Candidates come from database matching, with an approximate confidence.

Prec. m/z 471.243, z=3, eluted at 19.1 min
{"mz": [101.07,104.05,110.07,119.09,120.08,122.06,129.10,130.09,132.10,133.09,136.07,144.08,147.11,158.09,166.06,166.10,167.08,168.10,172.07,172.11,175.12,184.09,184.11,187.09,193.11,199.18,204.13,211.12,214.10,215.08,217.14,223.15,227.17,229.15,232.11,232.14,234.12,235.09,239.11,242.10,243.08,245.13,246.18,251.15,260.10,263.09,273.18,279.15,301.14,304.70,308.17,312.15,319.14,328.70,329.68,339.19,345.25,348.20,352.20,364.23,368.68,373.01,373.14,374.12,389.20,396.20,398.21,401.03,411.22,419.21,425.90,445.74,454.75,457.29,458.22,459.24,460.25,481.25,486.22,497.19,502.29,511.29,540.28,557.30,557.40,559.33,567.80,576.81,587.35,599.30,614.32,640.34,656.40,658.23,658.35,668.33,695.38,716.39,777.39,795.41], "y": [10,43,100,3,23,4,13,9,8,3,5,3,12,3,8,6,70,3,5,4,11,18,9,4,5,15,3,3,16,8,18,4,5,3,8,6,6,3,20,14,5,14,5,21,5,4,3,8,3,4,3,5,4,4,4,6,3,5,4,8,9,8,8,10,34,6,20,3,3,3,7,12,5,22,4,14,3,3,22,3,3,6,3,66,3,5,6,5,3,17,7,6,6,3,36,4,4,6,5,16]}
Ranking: {"QMMLIHTPK(+100.02)GR": 0.99}
Modified residues: succinylation on K9 | Elemental formula: C60H102N18O17S2 | Monoisotopic mass: 1410.7112 Da | Observed mass: 1410.707 Da | Stretches of unproven order: Q1-M2
Explained peaks: 101.07: a(1); 104.05: imm. M; 110.07: imm. H; 158.09: y(1)-NH3; 175.12: y(1); 199.18: internal-LI-CO; 211.12: internal-HT-CO; 217.14: internal-ML-CO; 223.15: internal-IH-CO; 227.17: internal-LI; 232.11: a(2); 232.14: y(2); 235.09: internal-MM-CO; 239.11: internal-HT; 242.10: b(2)-H2O; 243.08: b(2)-NH3; 245.13: internal-ML; 251.15: internal-IH; 260.10: b(2); 263.09: internal-MM; 279.15: y(4)^2+; 329.68: y(5)^2+; 352.20: internal-IHT; 364.23: internal-LIH; 368.68: b(6)-H2O^2+; 373.14: b(3)-H2O; 374.12: b(3)-NH3; 389.20: y(6)-H2O^2+; 398.21: y(6)^2+; 419.21: b(7)-H2O^2+; 445.74: y(7)-H2O^2+; 454.75: y(7)^2+; 460.25: y(3); 486.22: b(4)-H2O; 502.29: y(8)-H2O^2+; 511.29: y(8)^2+; 540.28: y(4)-NH3; 557.30: y(4); 567.80: y(9)-H2O^2+; 576.81: y(9)^2+; 599.30: b(5)-H2O; 640.34: y(5)-H2O; 658.35: y(5); 777.39: y(6)-H2O; 795.41: y(6)

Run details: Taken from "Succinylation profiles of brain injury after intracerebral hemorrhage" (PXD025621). Derived from Mus musculus. Cleavage enzyme: trypsin. Instrument used: Q Exactive HF. Fragmentation used: HCD.